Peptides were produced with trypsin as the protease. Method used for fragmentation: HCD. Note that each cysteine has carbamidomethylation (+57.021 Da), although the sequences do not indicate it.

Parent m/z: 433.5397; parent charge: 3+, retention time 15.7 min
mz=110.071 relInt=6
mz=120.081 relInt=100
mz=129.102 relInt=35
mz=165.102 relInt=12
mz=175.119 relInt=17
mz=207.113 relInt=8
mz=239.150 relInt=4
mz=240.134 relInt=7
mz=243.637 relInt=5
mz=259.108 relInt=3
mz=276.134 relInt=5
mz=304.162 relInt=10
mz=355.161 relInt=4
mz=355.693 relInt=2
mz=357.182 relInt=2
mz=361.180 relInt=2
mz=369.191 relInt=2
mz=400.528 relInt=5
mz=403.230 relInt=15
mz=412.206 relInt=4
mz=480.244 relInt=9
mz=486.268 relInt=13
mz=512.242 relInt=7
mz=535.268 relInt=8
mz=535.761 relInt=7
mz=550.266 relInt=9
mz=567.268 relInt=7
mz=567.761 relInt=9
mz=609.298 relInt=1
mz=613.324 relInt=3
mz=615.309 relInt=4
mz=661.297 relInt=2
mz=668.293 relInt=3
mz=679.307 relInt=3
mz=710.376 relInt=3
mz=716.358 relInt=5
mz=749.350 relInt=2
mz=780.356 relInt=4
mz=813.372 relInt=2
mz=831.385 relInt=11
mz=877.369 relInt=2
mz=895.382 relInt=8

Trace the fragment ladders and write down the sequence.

From precursor m/z 433.5397 and charge 3+, the neutral mass comes to 1297.597 Da.

y series from the C-terminal end, starting value H2O + H+ (19.018):
y1 175.119: +156.101 = R
y2 304.162: +129.043 = E
y3 403.230: +99.068 = V
y4 550.266: +147.036 = M(+15.99)
y5 679.307: +129.041 = E
y6 780.356: +101.049 = T
y7 895.382: +115.026 = D
Delta (MH+ - last y): 403.22 = unidentified residues

b ladder (N-terminus first), start = proton (1.007):
b2 276.134: +275.127 = a gap that could be F + Q, or K + M(+15.99)
b 749.350: +473.216 = unidentified residues

Given the precursor mass, the b ion at 276.134 and the y ion at 895.382 break bonds that are 128.10 apart: K

Sequence with mass gaps: [275.127]KDTEM[Oxidation]VER.

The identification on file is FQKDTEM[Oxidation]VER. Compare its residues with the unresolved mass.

Gap 275.127 -> FQ (275.127)
The whole peptide comes to 1297.597 Da, against 1297.597 measured.

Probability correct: 99%
Fragment annotation: 175.119: y(1)+ | 304.162: y(2)+ | 403.230: y(3)+ | 550.266: y(4)+ | 679.307: y(5)+ | 780.356: y(6)+ | 895.382: y(7)+ | 512.242: y(8)++ | 276.134: b(2)+ | 749.350: b(6)+ | 486.268: y(4)-CH4SO+ | 615.309: y(5)-CH4SO+ | 661.297: y(5)-H2O+ | 716.358: y(6)-CH4SO+ | 831.385: y(7)-CH4SO+ | 877.369: y(7)-H2O+ | 480.244: y(8)-CH4SO++ | 567.268: y(9)-H2O++ | 567.761: y(9)-NH3++ | 259.108: b(2)-NH3+ | 412.206: precursor-CH4SO+++ | 120.081: imm. F